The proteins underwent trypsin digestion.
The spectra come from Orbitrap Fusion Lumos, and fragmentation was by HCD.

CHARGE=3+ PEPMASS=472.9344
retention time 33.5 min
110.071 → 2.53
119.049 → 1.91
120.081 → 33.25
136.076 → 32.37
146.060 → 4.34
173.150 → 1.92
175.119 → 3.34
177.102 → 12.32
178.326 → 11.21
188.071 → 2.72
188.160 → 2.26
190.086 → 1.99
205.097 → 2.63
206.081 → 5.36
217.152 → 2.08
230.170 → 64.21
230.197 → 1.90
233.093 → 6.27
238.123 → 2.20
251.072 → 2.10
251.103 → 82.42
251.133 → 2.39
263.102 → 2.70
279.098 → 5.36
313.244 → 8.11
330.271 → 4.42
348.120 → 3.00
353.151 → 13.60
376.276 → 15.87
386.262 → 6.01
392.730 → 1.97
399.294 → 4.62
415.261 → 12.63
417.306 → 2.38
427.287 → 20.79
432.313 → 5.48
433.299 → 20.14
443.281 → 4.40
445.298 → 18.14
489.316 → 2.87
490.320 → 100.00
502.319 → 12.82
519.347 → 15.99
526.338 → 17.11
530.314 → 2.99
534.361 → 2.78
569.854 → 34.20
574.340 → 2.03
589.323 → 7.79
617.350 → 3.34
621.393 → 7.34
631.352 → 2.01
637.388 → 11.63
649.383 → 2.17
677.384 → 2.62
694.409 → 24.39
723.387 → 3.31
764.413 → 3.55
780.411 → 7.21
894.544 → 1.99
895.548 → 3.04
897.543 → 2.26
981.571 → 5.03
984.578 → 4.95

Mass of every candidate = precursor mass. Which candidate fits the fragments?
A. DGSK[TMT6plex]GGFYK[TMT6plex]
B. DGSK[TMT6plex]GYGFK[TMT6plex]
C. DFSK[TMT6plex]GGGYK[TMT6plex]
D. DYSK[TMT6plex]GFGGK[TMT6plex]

D = DYSK[TMT6plex]GFGGK[TMT6plex]. Matched ions (b and y): 2 for A, 2 for B, 3 for C and 11 for D.

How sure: 99%
Peak identities:
| m/z | ion |
|---|---|
| 490.320 | y3 |
| 251.103 | a2 |
| 230.170 | intact tag |
| 569.854 | y7(2+) |
| 120.081 | F immonium |
| 136.076 | Y immonium |
| 694.409 | y5 |
| 427.287 | int SK[TMT6plex]-H2O |
| 433.299 | y2 |
| 445.298 | int SK[TMT6plex] |
| 526.338 | y6(2+) |
| 376.276 | y1 |
| 502.319 | int SK[TMT6plex]G |
| 177.102 | int GF-CO |
| 637.388 | y4 |
| 780.411 | b5 |
| 279.098 | b2 |
| 723.387 | b4 |
| 348.120 | b3-H2O |
| 205.097 | int GF |
| 677.384 | y5-NH3 |
| 417.306 | int SK[TMT6plex]-CO |
| 217.152 | y2(2+) |